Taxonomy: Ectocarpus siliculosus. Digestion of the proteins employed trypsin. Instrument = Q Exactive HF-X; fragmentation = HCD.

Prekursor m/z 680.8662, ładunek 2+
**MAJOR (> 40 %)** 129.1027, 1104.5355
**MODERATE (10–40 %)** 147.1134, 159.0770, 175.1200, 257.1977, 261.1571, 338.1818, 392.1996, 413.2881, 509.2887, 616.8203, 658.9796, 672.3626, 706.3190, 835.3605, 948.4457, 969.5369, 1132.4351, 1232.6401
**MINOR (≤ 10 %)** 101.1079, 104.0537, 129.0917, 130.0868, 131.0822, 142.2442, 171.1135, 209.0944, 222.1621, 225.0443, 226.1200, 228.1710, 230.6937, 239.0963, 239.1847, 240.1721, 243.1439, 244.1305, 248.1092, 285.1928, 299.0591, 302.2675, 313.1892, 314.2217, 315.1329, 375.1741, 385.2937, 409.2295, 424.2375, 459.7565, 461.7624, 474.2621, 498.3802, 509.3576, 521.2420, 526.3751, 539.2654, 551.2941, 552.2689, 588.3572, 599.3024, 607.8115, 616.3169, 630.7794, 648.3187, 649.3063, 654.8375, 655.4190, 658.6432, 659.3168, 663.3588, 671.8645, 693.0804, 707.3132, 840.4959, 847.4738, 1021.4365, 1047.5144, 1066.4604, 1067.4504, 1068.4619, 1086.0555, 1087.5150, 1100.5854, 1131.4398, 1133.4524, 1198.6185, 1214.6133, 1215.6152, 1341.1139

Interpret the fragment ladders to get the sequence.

The neutral mass calculated from the precursor m/z 680.8662 and charge 2+ is 1359.718 Da.

y series (read from the C-terminus; start 19.018, water plus a proton):
y1 147.1134: +128.0956 = K
y2 261.1571: +114.0437 = N
y3 392.1996: +131.0425 = M
y4 521.2420: +129.0424 = E
y5 649.3063: +128.0643 = Q
y6 706.3190: +57.0127 = G
y7 835.3605: +129.0415 = E
y8 948.4457: +113.0852 = L/I
y9 1047.5144: +99.0687 = V
y10 1104.5355: +57.0211 = G
y11 1232.6401: +128.1046 = K
Last y -> MH+ (whole peptide): 128.09 = K

b series | from N-terminus | start H+ (1.007):
b2 257.1977: +256.1904 = a gap consistent with K + K
b3 314.2217: +57.0240 = G
b4 413.2881: +99.0664 = V
b5 526.3751: +113.0870 = L/I
b6 655.4190: +129.0439 = E
b8 840.4959: +185.0769 = possibly A + N, or G + Q (order not shown)
b9 969.5369: +129.0410 = E
b10 1100.5854: +131.0485 = M
b11 1214.6133: +114.0279 = N
Delta mass, final b ion to full peptide (MH+ minus water): 128.10 = K

Match: KKGVIEGQEMNK, calculated mass 1359.718 Da. Note that the steps do not separate L from I.

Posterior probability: 0.99
Peak assignments:
147.1134 → y1
261.1571 → y2
392.1996 → y3
521.2420 → y4
649.3063 → y5
706.3190 → y6
835.3605 → y7
948.4457 → y8
1047.5144 → y9
1104.5355 → y10
1232.6401 → y11
616.8203 → y11(2+)
257.1977 → b2
314.2217 → b3
413.2881 → b4
526.3751 → b5
655.4190 → b6
840.4959 → b8
969.5369 → b9
1100.5854 → b10
1214.6133 → b11
607.8115 → b11(2+)
129.1027 → y1-18
130.0868 → y1-17
243.1439 → y2-18
244.1305 → y2-17
375.1741 → y3-17
1087.5150 → y10-17
1215.6152 → y11-17
239.1847 → b2-18
240.1721 → b2-17
599.3024 → b11-17(2+)
101.1079 → a1
385.2937 → a4
498.3802 → a5
671.8645 → p-18(2+)
672.3626 → p-17(2+)
285.1928 → int KGV
315.1329 → int EGQ
104.0537 → immonium M